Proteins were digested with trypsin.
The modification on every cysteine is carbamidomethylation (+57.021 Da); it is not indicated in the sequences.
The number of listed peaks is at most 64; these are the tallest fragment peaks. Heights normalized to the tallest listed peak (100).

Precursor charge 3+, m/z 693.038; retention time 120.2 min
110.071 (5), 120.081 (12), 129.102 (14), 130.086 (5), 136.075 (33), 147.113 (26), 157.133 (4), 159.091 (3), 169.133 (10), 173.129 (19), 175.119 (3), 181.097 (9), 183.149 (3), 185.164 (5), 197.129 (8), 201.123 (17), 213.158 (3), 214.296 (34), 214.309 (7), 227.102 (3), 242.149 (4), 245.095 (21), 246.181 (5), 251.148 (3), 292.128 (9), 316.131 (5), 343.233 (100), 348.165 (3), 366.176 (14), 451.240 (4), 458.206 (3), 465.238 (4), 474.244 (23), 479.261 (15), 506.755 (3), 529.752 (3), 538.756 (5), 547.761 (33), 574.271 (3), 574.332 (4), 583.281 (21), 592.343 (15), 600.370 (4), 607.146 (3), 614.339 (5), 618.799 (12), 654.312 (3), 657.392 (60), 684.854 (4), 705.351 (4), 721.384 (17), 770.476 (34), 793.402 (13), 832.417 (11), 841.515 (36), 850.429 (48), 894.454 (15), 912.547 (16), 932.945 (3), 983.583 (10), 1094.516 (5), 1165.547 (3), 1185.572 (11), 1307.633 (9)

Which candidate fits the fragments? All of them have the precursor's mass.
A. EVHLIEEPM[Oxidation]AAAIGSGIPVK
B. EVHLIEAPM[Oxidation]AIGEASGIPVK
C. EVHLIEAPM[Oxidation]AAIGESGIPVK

EVHLIEEPM[Oxidation]AAAIGSGIPVK, choice A. Matched ions (b and y): 23 for A, 8 for B and 8 for C.

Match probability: 0.99
Fragment ions: 110.071 = immonium H, 129.102 = y(1)-H2O, 130.086 = y(1)-NH3, 147.113 = y(1), 169.133 = internal PV-CO, 197.129 = internal PV, 201.123 = a(2), 227.102 = internal EP, 242.149 = internal AIG, 245.095 = internal PM[Oxidation], 246.181 = y(2), 251.148 = internal HL, 316.131 = internal PM[Oxidation]A, 343.233 = y(3), 348.165 = b(3)-H2O, 366.176 = b(3), 458.206 = internal PM[Oxidation]AAA, 465.238 = b(8)-H2O^2, 474.244 = b(8)^2, 479.261 = b(4), 538.756 = b(9)-H2O^2, 547.761 = b(9)^2, 574.271 = b(10)-H2O^2, 574.332 = b(5)-H2O, 583.281 = b(10)^2, 592.343 = b(5), 600.370 = y(6), 614.339 = y(13)^2, 618.799 = b(11)^2, 654.312 = b(12)^2, 657.392 = y(7), 721.384 = b(6), 770.476 = y(8), 832.417 = b(7)-H2O, 841.515 = y(9), 850.429 = b(7), 912.547 = y(10), 983.583 = y(11), 1094.516 = b(9), 1165.547 = b(10), 1307.633 = b(12)